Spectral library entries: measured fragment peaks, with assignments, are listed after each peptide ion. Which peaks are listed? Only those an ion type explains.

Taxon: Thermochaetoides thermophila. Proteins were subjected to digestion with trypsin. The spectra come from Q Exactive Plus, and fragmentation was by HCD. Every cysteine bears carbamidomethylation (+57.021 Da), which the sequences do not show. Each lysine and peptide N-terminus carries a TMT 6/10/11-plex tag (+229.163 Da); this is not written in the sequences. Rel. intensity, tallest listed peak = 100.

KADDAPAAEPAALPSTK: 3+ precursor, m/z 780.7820
169.097 (6) (int. AP)
230.170 (4) (intact tag)
240.134 (17) (int. APA)
331.207 (6) (y4^2)
353.217 (5) (int. PAAL)
369.176 (3) (int. PAAE)
376.274 (5) (y1)
387.249 (5) (b3^2)
444.762 (19) (b4^2)
477.322 (6) (y2)
480.280 (7) (b5^2)
528.807 (7) (b6^2)
599.844 (25) (b8^2)
643.397 (2) (y4-18)
661.407 (100) (y4)
664.365 (56) (b9^2)
712.892 (11) (b10^2)
748.410 (21) (b11^2)
773.490 (3) (b3)
774.491 (14) (y5)
783.929 (14) (b12^2)
840.471 (3) (b13^2)
845.528 (7) (y6)
888.518 (14) (b4)
916.565 (5) (y7)
959.554 (10) (b5)
1013.617 (24) (y8)
1127.643 (4) (b7)
1198.681 (7) (b8)
1299.728 (3) (a9)
1327.723 (17) (b9)
How sure: almost certain, 99%